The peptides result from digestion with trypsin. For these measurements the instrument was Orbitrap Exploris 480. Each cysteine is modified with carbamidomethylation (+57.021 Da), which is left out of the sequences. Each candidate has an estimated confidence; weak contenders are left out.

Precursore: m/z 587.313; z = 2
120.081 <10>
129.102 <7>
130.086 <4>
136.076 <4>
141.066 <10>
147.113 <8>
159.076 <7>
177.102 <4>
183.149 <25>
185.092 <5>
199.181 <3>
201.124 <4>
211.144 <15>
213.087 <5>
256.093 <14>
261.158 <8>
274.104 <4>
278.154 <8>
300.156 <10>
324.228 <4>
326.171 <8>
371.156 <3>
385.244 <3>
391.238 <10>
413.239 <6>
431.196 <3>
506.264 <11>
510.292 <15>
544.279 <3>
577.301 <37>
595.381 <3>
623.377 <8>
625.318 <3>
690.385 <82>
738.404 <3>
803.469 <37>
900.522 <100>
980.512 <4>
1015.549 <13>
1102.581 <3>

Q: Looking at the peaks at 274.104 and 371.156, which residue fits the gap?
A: Peak-to-peak difference 97.052; matches proline (P), residue mass 97.053.

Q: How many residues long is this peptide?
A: Length: 11 residues.

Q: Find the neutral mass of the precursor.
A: Multiplying (m/z − 1.00728) by 2 gives a neutral mass of 1172.611 Da.

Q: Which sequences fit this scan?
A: ASDPIIADLMK
Estimated probability: 99%
Other contenders: none close

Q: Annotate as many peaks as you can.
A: y1 at 147.113 | y2 at 278.154 | y3 at 391.238 | y4 at 506.264 | y5 at 577.301 | y6 at 690.385 | y7 at 803.469 | y8 at 900.522 | y9 at 1015.549 | y10 at 1102.581 | b2 at 159.076 | b3 at 274.104 | b4 at 371.156 | y1-H2O at 129.102 | y1-NH3 at 130.086 | b2-H2O at 141.066 | b3-H2O at 256.093 | internal PI-CO at 183.149 | internal DP-CO at 185.092 | internal PI at 211.144 | internal DP at 213.087 | internal IAD at 300.156 | internal PII at 324.228 | internal DPI at 326.171 | internal IIAD at 413.239 | internal ADLM at 431.196 | internal PIIAD at 510.292 | internal PIIADL at 623.377